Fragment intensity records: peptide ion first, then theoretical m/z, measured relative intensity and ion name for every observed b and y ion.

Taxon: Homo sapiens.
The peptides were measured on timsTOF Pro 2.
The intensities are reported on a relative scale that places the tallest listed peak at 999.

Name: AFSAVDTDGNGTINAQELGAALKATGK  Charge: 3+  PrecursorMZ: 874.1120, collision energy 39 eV
376.219=294 [y(4)]
377.182=308 [b(4)]
476.250=873 [b(5)]
591.277=252 [b(6)]
617.398=196 [y(6)]
629.362=406 [y(13)^2]
686.383=350 [y(14)^2]
688.435=303 [y(7)]
692.325=285 [b(7)]
793.449=401 [y(16)^2]
807.352=131 [b(8)]
816.494=271 [y(9)]
878.981=308 [y(18)^2]
907.492=364 [y(19)^2]
929.578=187 [y(10)]
965.005=257 [y(20)^2]
978.416=299 [b(10)]
1015.529=999 [y(21)^2]
1058.620=453 [y(11)]
1073.043=625 [y(22)^2]
1122.577=378 [y(23)^2]
1123.058=327 [b(23)^2]
1158.095=229 [y(24)^2]
1158.577=364 [b(24)^2]
1186.679=117 [y(12)]
1201.612=747 [y(25)^2]
1249.570=93 [b(13)]
1371.759=93 [y(14)]
1484.843=112 [y(15)]

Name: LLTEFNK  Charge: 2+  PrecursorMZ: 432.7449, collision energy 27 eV
261.156=398 [y(2)]
408.224=525 [y(3)]
457.266=163 [b(4)]
537.267=322 [y(4)]
638.314=999 [y(5)]
718.377=221 [b(6)]
751.398=250 [y(6)]

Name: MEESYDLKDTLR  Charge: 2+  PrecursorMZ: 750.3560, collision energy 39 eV
261.090=999 [b(2)]
389.251=158 [y(3)]
390.133=350 [b(3)]
477.165=683 [b(4)]
504.278=438 [y(4)]
632.373=660 [y(5)]
745.457=64 [y(6)]
755.255=181 [b(6)]
860.484=508 [y(7)]
868.339=362 [b(7)]
1023.547=450 [y(8)]
1110.579=619 [y(9)]
1111.461=269 [b(9)]
1212.509=117 [b(10)]
1239.622=58 [y(10)]

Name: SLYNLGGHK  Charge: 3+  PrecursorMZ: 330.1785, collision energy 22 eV
284.172=567 [y(2)]
341.193=543 [y(3)]
398.215=687 [y(4)]
451.248=767 [y(8)^2]
478.230=743 [b(4)]
511.299=999 [y(5)]
625.342=616 [y(6)]
788.405=456 [y(7)]

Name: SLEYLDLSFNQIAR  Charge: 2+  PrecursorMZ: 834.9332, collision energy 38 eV
330.166=656 [b(3)]
359.240=433 [y(3)]
487.299=307 [y(4)]
493.229=656 [b(4)]
601.342=285 [y(5)]
606.313=491 [b(5)]
721.340=317 [b(6)]
748.410=491 [y(6)]
834.424=132 [b(7)]
835.442=502 [y(7)]
921.456=159 [b(8)]
948.526=444 [y(8)]
1063.553=999 [y(9)]
1068.525=227 [b(9)]
1176.637=407 [y(10)]
1339.700=433 [y(11)]
1423.710=328 [b(12)]
1468.743=233 [y(12)]
1494.747=375 [b(13)]

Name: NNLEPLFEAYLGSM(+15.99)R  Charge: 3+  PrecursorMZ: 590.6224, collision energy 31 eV
290.150=793 [y(5)^2]
342.177=783 [b(3)]
409.186=474 [y(3)]
466.208=803 [y(4)]
471.220=556 [b(4)]
568.273=649 [b(5)]
579.292=958 [y(5)]
681.357=628 [b(6)]
742.355=649 [y(6)]
813.392=598 [y(7)]
828.409=587 [y(14)^2]
828.425=752 [b(7)]
942.435=536 [y(8)]
957.468=350 [b(8)]
1028.505=999 [b(9)]
1191.568=886 [b(10)]

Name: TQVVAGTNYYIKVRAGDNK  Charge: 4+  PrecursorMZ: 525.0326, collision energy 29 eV
230.114=999 [b(2)]
261.156=356 [y(2)]
428.250=495 [b(4)]
433.204=730 [y(4)]
500.799=764 [y(9)^2]
504.241=104 [y(5)]
556.309=243 [b(6)]
582.330=686 [y(10)^2]
657.357=565 [b(7)]
660.342=678 [y(6)]
720.883=582 [y(12)^2]
759.411=582 [y(7)]
799.918=539 [y(14)^2]
835.436=573 [y(15)^2]
884.971=591 [y(16)^2]
887.506=469 [y(8)]
1000.590=747 [y(9)]
1163.653=295 [y(10)]

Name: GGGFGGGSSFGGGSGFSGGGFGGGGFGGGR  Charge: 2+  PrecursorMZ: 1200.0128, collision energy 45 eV
289.162=694 [y(3)]
319.140=116 [b(4)]
346.183=305 [y(4)]
376.162=859 [b(5)]
493.252=999 [y(5)]
550.273=537 [y(6)]
577.237=495 [b(8)]
607.295=438 [y(7)]
664.269=669 [b(9)]
664.316=553 [y(8)]
721.338=850 [y(9)]
811.337=314 [b(10)]
868.358=446 [b(11)]
868.406=272 [y(10)]
925.380=553 [b(12)]
925.427=413 [y(11)]
982.401=339 [b(13)]
982.449=462 [y(12)]
1039.470=322 [y(13)]
1069.433=462 [b(14)]
1126.455=206 [b(15)]
1126.502=710 [y(14)]
1273.523=503 [b(16)]
1273.571=182 [y(15)]
1360.555=264 [b(17)]
1417.624=305 [y(17)]
1474.598=669 [b(19)]
1531.667=421 [y(19)]
1588.689=215 [y(20)]
1678.688=520 [b(21)]

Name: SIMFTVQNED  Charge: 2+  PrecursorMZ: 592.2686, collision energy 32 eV
332.164=669 [b(3)]
377.130=169 [y(3)]
479.232=390 [b(4)]
505.189=999 [y(4)]
580.280=533 [b(5)]
604.257=406 [y(5)]
679.348=474 [b(6)]
705.305=635 [y(6)]
807.407=186 [b(7)]
852.373=245 [y(7)]
921.450=322 [b(8)]
1096.498=423 [y(9)]